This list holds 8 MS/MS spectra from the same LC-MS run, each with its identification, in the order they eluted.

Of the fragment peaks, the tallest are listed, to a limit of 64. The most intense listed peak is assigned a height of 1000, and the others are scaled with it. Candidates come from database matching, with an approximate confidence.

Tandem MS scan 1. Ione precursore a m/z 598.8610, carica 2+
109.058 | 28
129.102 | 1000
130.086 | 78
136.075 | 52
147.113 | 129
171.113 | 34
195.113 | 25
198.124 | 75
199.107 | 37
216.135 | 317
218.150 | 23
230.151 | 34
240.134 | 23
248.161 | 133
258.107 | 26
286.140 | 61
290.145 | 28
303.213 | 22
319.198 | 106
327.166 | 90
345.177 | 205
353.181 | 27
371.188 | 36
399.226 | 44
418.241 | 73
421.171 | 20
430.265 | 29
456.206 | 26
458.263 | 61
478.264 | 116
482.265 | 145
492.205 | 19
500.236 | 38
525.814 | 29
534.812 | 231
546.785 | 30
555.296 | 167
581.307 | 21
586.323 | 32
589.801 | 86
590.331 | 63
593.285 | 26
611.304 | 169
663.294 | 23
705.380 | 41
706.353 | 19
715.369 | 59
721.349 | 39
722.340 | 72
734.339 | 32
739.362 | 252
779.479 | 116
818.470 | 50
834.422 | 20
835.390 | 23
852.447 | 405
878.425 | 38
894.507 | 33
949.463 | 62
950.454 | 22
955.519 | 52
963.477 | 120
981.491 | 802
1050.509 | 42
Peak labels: y1 = 147.113; y2 = 303.213; y3 = 418.241; b7 = 779.479; b8 = 894.507; y1-H2O = 129.102; y1-NH3 = 130.086
Peptide candidates:
1. VVVRPLDDRK (highly likely, 90%)
Calculated mass: 1195.7037 Da; Intensity explained: 23%; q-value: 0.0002
Likely interfering peptide: SKELQEYATK, charge 2, m/z 598.81; its peaks: b2 = 216.135; y2 = 248.161; y3 = 319.198; b3 = 345.177; b4 = 458.263; y4 = 482.265; b5 = 586.323; y5 = 611.304; y6 = 739.362; y7 = 852.447; b7 = 878.425; b8 = 949.463; y8 = 981.491; b9 = 1050.509

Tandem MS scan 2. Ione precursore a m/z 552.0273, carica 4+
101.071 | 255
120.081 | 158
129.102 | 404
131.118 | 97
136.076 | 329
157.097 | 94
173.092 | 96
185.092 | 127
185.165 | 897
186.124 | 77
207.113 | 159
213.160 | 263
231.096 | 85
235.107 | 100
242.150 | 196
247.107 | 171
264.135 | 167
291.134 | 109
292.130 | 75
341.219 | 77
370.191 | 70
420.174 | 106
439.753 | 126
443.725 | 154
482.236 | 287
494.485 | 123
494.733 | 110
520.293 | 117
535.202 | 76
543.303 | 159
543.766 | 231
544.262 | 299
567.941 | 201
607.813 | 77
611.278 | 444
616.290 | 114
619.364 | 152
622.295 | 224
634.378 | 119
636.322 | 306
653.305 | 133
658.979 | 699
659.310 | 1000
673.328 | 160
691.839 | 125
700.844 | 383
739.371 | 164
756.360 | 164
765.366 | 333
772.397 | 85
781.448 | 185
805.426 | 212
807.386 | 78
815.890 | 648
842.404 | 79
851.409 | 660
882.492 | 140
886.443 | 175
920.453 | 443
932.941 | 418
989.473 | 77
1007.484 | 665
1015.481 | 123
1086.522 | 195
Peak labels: y4 = 482.236; y5 = 611.278; y6 = 739.371; y6++ = 370.191; y7 = 886.443; y7++ = 443.725; y8 = 1015.481; y9 = 1086.522; y9++ = 543.766; y10++ = 607.813; y11++ = 636.322; y12++ = 700.844; y13++ = 765.366; y14++ = 815.890; y14+++ = 544.262; y15++ = 851.409; y15+++ = 567.941; y16++ = 932.941; y16+++ = 622.295; b2 = 213.160; b3 = 341.219; y12-H2O++ = 691.839; y13-H2O++ = 756.360; y15-H2O++ = 842.404; b18-NH3++ = 1007.484; a2 = 185.165; int AT = 173.092; int GK = 186.124; int YA-CO = 207.113; int TE = 231.096; int YA = 235.107; int LQ = 242.150; int QY-CO = 264.135; int QY = 292.130; immonium Q = 101.071; immonium F = 120.081; immonium Y = 136.076
Peptide candidates:
1. VLQYATEEGKAEFKESYGR (almost certain, 99%)
Calculated mass: 2204.0750 Da; Intensity explained: 63%; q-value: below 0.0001

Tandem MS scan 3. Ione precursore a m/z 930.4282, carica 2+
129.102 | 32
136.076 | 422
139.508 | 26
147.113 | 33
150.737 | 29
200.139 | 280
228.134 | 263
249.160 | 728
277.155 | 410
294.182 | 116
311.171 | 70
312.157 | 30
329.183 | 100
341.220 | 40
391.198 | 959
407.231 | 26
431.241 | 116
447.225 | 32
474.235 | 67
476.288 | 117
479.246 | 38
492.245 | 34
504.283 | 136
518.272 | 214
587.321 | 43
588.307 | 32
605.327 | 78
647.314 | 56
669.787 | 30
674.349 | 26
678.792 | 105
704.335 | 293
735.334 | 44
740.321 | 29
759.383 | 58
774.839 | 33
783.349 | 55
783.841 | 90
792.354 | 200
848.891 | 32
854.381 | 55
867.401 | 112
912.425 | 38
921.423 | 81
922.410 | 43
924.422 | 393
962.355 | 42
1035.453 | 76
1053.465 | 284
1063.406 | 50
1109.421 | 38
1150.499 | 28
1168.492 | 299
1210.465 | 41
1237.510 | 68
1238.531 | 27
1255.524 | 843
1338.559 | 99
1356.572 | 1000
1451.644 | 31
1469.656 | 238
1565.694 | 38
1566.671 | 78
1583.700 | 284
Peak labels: y1 = 147.113; y2 = 294.182; y3 = 431.241; y4 = 518.272; y5 = 647.314; y6 = 704.335; y7 = 867.401; y8 = 924.422; y9 = 1053.465; y10 = 1168.492; y11 = 1255.524; y12 = 1356.572; y12++ = 678.792; y13 = 1469.656; y13++ = 735.334; y14 = 1583.700; y14++ = 792.354; y15++ = 848.891; b2 = 277.155; b3 = 391.198; b4 = 504.283; b5 = 605.327; b14 = 1566.671; b14++ = 783.841; y1-H2O = 129.102; y9-H2O = 1035.453; y11-H2O = 1237.510; y12-H2O = 1338.559; y12-H2O++ = 669.787; y13-H2O = 1451.644; y14-H2O = 1565.694; y14-H2O++ = 783.349; b5-H2O = 587.321; b5-NH3 = 588.307; b6-H2O = 674.349; b14-H2O++ = 774.839; a2 = 249.160; a4 = 476.288; precursor-H2O++ = 921.423; int IN-CO = 200.139; int IN = 228.134; int NLT-H2O = 311.171; int NLT = 329.183; int INL = 341.220; immonium Y = 136.076
Peptide candidates:
1. YINLTSDEGYGESHFK (almost certain, 99%)
Calculated mass: 1858.8374 Da; Intensity explained: 93%; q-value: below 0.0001

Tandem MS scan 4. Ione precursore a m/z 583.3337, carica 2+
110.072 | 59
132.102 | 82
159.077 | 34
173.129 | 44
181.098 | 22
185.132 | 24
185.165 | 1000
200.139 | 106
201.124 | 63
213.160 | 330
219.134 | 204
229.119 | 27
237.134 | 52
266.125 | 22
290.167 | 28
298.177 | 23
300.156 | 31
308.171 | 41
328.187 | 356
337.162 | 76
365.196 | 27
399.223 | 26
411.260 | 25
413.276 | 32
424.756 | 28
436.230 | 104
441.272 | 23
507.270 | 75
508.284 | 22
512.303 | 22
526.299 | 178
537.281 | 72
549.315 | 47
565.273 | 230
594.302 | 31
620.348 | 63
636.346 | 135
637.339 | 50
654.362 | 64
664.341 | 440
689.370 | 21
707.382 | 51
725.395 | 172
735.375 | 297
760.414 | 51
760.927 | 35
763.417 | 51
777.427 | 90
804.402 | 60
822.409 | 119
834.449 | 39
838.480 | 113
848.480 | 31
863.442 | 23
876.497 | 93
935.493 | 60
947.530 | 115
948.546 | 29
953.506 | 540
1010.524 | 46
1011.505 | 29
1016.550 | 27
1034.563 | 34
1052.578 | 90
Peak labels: y1 = 132.102; y2 = 219.134; y5 = 526.299; y6 = 654.362; y7 = 725.395; y8 = 838.480; y9 = 953.506; y10 = 1052.578; b2 = 213.160; b3 = 328.187; b4 = 441.272; b5 = 512.303; b7 = 777.427; b8 = 876.497; b9 = 947.530; b10 = 1034.563; y2-H2O = 201.124; y5-H2O = 508.284; y6-H2O = 636.346; y7-H2O = 707.382; y9-H2O = 935.493; b10-H2O = 1016.550; a2 = 185.165; a4 = 413.276; int AS = 159.077; int DL = 229.119; int HV = 237.134; int QH = 266.125; int DLA = 300.156; int HVA = 308.171; int AQH = 337.162; int QHV = 365.196; int VDLA = 399.223; int AQHV = 436.230; immonium H = 110.072
Peptide candidates:
1. LVDLAQHVASL (almost certain, 99%)
Calculated mass: 1164.6503 Da; Intensity explained: 67%; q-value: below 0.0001

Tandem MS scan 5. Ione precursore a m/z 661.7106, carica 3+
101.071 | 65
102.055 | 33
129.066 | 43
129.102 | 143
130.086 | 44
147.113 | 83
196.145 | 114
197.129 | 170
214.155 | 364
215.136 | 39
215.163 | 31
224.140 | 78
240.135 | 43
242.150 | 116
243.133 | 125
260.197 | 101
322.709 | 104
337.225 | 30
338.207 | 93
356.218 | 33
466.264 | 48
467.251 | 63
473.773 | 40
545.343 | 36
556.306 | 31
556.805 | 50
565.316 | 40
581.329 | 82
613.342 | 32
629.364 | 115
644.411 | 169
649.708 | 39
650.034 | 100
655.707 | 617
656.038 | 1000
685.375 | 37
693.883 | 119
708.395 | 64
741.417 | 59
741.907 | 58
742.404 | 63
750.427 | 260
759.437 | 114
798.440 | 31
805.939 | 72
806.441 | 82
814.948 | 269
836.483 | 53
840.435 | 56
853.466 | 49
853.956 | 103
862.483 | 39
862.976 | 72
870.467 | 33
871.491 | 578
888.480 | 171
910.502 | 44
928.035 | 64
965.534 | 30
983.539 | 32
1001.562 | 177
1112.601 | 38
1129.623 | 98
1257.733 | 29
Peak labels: y1 = 147.113; y2 = 260.197; y4 = 545.343; y5 = 644.411; y5++ = 322.709; y6 = 759.437; y7 = 888.480; y8 = 1001.562; y9 = 1129.623; y9++ = 565.316; y10++ = 629.364; y11++ = 693.883; y12++ = 750.427; y13++ = 814.948; y14++ = 871.491; y14+++ = 581.329; y15++ = 928.035; b2 = 242.150; y1-H2O = 129.102; y1-NH3 = 130.086; y6-NH3 = 742.404; y7-H2O = 870.467; y9-NH3 = 1112.601; y9-H2O++ = 556.306; y9-NH3++ = 556.805; y11-NH3++ = 685.375; y12-NH3++ = 741.907; y13-H2O++ = 805.939; y13-NH3++ = 806.441; y14-H2O++ = 862.483; y14-NH3++ = 862.976; b2-H2O = 224.140; b3-H2O = 337.225; b3-NH3 = 338.207; b4-H2O = 466.264; b4-NH3 = 467.251; b6-H2O = 708.395; b7-H2O = 836.483; b8-NH3 = 965.534; b14-H2O++ = 853.466; b14-NH3++ = 853.956; b15-NH3++ = 910.502; a1 = 101.071; a2 = 214.155; precursor-H2O+++ = 655.707; precursor-NH3+++ = 656.038; int LE = 243.133; int ILE = 356.218; immonium E = 102.055
Peptide candidates:
1. QILELEKQLEDVRELK (almost certain, 99%)
Calculated mass: 1982.1048 Da; Intensity explained: 88%; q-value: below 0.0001

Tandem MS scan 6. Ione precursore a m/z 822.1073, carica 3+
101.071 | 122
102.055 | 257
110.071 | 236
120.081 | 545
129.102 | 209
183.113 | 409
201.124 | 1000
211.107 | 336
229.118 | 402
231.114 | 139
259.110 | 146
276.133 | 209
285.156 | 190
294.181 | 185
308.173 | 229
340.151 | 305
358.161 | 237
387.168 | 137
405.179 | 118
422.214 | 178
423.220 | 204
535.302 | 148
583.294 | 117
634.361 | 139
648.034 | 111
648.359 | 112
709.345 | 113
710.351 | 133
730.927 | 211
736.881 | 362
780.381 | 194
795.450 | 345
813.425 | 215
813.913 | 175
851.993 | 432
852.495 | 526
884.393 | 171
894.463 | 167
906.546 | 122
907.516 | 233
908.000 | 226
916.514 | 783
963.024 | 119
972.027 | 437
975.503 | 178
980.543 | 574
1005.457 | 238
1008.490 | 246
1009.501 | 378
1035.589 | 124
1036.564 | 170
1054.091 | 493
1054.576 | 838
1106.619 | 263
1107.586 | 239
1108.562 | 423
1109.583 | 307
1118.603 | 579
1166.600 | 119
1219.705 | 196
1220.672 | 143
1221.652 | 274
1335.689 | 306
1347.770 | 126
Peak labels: y2 = 294.181; y3 = 423.220; y7 = 906.546; y8 = 1035.589; y9 = 1106.619; y10 = 1219.705; y11 = 1347.770; y12++ = 730.927; y13++ = 795.450; y14++ = 851.993; y15++ = 916.514; y16++ = 980.543; y17++ = 1054.091; y18++ = 1118.603; b2 = 229.118; b3 = 358.161; y1-H2O = 129.102; y15-H2O++ = 907.516; y15-NH3++ = 908.000; y16-NH3++ = 972.027; y18-H2O++ = 1109.583; b2-H2O = 211.107; b3-H2O = 340.151; a1 = 102.055; a2 = 201.124; int FQ = 276.133; int EFQ-H2O = 387.168; int EFQ = 405.179; immonium Q = 101.071; immonium F = 120.081; y14++ isotope = 852.495
Peptide candidates:
1. EVEFQELEIQLAEKNIKEFK (almost certain, 99%)
Calculated mass: 2463.2897 Da; Intensity explained: 58%; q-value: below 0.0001
Likely interfering peptide: GIHNLVDIAGGFAAMR, charge 2, m/z 821.43; its peaks: b3 = 308.173; b4 = 422.214; b5 = 535.302; y7 = 709.345; y8 = 780.381; y10 = 1008.490

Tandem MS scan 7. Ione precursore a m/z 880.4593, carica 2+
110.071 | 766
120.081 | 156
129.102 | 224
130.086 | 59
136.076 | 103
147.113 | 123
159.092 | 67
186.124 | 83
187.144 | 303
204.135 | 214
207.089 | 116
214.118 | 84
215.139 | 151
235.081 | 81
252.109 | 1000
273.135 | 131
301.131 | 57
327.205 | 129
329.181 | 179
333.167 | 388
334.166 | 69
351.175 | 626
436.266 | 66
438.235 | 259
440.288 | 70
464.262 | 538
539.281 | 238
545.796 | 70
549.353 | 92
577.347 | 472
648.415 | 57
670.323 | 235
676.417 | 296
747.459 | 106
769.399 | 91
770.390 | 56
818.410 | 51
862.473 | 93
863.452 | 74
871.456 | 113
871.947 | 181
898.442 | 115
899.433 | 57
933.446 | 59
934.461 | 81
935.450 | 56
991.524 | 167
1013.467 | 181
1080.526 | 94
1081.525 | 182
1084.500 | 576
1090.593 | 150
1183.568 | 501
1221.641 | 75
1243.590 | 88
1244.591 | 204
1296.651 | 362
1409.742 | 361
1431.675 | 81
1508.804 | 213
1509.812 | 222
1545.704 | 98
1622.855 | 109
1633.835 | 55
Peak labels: y1 = 147.113; y2 = 204.135; y4 = 438.235; y5 = 539.281; y6 = 670.323; y7 = 769.399; y8 = 898.442; y9 = 1013.467; y10 = 1084.500; y11 = 1183.568; y12 = 1296.651; y13 = 1409.742; y14 = 1508.804; y15 = 1622.855; b2 = 252.109; b3 = 351.175; b4 = 464.262; b5 = 577.347; b6 = 676.417; b7 = 747.459; b8 = 862.473; b9 = 991.524; b10 = 1090.593; b10++ = 545.796; b11 = 1221.641; y1-H2O = 129.102; y1-NH3 = 130.086; y2-H2O = 186.124; b2-NH3 = 235.081; b3-H2O = 333.167; b14-NH3++ = 770.390; a4 = 436.266; a5 = 549.353; precursor-H2O++ = 871.456; precursor-NH3++ = 871.947; int NV = 214.118; int NVL = 327.205; int NVLL = 440.288; immonium H = 110.071; immonium F = 120.081; y14 isotope = 1509.812
Peptide candidates:
1. HNVLLVADEVMTSFGK (almost certain, 99%)
Calculated mass: 1758.8975 Da; Intensity explained: 80%; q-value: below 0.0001

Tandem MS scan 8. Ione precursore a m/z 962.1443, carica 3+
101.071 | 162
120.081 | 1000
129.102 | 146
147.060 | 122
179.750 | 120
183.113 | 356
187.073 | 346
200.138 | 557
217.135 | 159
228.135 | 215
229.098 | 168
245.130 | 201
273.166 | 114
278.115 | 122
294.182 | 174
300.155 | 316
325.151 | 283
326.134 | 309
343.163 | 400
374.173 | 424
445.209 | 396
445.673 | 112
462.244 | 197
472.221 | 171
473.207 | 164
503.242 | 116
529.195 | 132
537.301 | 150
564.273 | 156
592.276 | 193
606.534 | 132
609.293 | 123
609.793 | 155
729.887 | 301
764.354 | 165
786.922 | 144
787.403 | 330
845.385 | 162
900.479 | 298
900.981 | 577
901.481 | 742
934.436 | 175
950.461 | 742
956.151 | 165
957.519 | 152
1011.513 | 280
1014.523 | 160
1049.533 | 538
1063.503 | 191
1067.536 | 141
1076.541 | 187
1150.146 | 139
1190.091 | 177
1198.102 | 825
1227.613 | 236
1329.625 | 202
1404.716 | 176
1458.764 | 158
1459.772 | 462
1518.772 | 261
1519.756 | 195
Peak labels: y2 = 294.182; y4 = 537.301; y6 = 787.403; y7 = 950.461; y8 = 1049.533; y11 = 1404.716; y12 = 1518.772; y17++ = 1011.513; y20++ = 1198.102; b2 = 228.135; b3 = 343.163; b8 = 934.436; y1-H2O = 129.102; y18-NH3++ = 1067.536; b3-H2O = 325.151; b3-NH3 = 326.134; b4-H2O = 472.221; b4-NH3 = 473.207; b7-H2O = 845.385; b9-H2O = 1063.503; a1 = 101.071; a2 = 200.138; precursor-H2O+++ = 956.151; int FP-CO = 217.135; int FP = 245.130; int PFE = 374.173; int PFEA = 445.209; int YSYD = 529.195; int PFEAF = 592.276; immonium F = 120.081
Peptide candidates:
1. QVDFPFEAFTAINNQLVYSYDKFK (almost certain, 99%)
Calculated mass: 2883.4119 Da; Intensity explained: 57%; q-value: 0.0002

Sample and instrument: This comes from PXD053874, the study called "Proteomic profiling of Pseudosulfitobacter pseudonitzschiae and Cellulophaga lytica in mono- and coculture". Species listed for the study: Cellulophaga lytica and Pseudosulfitobacter pseudonitzschiae. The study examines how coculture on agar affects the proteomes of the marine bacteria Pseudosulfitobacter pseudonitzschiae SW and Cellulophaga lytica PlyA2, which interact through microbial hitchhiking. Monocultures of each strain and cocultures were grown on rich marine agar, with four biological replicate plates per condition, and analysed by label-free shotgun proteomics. Sample conditions: material: cells from agar colonies; medium: RMAR agar (1.2% agar). Proteins were cut into peptides with trypsin. Setup: Orbitrap Exploris 480, HCD.